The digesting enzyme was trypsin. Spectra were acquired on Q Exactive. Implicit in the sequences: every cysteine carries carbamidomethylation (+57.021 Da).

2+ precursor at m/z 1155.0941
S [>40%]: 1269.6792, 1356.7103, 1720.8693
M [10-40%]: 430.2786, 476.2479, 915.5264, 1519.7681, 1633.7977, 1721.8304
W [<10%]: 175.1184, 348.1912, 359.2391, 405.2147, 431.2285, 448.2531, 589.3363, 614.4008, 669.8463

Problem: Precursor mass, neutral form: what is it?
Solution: That works out to 2308.174 Da: (m/z − 1.00728) × 2.

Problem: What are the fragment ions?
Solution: [(175.1184, "y1 +R"), (359.2391, "y3 +AL"), (430.2786, "y4 +A"), (614.4008, "y6 +AL"), (915.5264, "y9 +TEA"), (1269.6792, "y12 +PEQ"), (1356.7103, "y13 +S"), (1519.7681, "y14 +Y"), (1633.7977, "y15 +N"), (1720.8693, "y16 +S"), (348.1912, "b3 +ALY"), (476.2479, "b5 +AG"), (589.3363, "b6 +I"), (669.8463, "y13-H2O++"), (448.2531, "a5"), (405.2147, "internal LYAG")]

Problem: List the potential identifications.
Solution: ALYAGISNYSPEQTEAALAALR, firm

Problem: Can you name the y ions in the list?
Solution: y1, y3, y4, y6, y9, y12, y13, y14, y15 and y16.